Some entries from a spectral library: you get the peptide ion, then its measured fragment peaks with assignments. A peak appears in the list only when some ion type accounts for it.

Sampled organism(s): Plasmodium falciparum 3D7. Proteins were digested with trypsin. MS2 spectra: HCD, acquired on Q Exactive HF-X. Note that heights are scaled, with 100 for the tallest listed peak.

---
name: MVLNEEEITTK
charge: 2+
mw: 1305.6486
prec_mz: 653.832
mz: [104.053, 129.103, 147.113, 200.140, 203.122, 213.160, 228.135, 231.117, 344.202, 349.209, 357.177, 462.293, 486.221, 502.179, 587.283, 591.334, 644.833, 720.378, 831.407, 849.418, 945.451, 946.436, 963.464, 1059.526, 1076.551, 1175.613]
abundance: [19, 28, 17, 14, 100, 8, 12, 49, 5, 17, 3, 7, 2, 4, 2, 7, 3, 9, 3, 12, 2, 5, 25, 4, 31, 4]
ion: ["immonium M", "y1-H2O", "y1", "internal LN-CO", "a2", "internal VL", "internal LN", "b2", "b3", "y3", "internal LNE", "y4", "internal LNEE", "internal NEEE", "b5", "y5", "p-H2O^2", "y6", "y7-H2O", "y7", "y8-H2O", "y8-NH3", "y8", "y9-NH3", "y9", "y10"]
Confidence: confident

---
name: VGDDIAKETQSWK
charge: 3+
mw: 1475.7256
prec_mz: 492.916
mz: [129.103, 420.224, 545.801, 603.311, 649.330, 660.820, 689.339, 760.367, 778.377, 906.471, 977.507]
abundance: [100, 16, 11, 20, 22, 15, 76, 10, 30, 31, 51]
ion: ["a2", "y3", "y9^2", "y10^2", "y5", "y11^2", "y12^2", "y6-H2O", "y6", "y7", "y8"]
Confidence: confident

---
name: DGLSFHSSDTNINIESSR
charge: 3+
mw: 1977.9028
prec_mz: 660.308
mz: [175.120, 200.140, 228.135, 286.139, 331.177, 349.184, 460.215, 461.203, 478.227, 591.311, 688.327, 705.353, 801.406, 818.439, 946.394, 1029.426, 1047.441, 1143.468, 1161.485, 1246.574, 1274.568, 1388.623]
abundance: [19, 12, 20, 16, 7, 28, 6, 5, 57, 47, 17, 100, 5, 16, 13, 9, 9, 11, 38, 4, 5, 3]
ion: ["y1", "internal NI-CO", "internal NI", "b3", "y3-H2O", "y3", "y4-H2O", "y4-NH3", "y4", "y5", "y6-NH3", "y6", "y7-NH3", "y7", "b9", "b10-H2O", "b10", "b11-H2O", "b11", "a12", "b12", "b13"]
Confidence: confident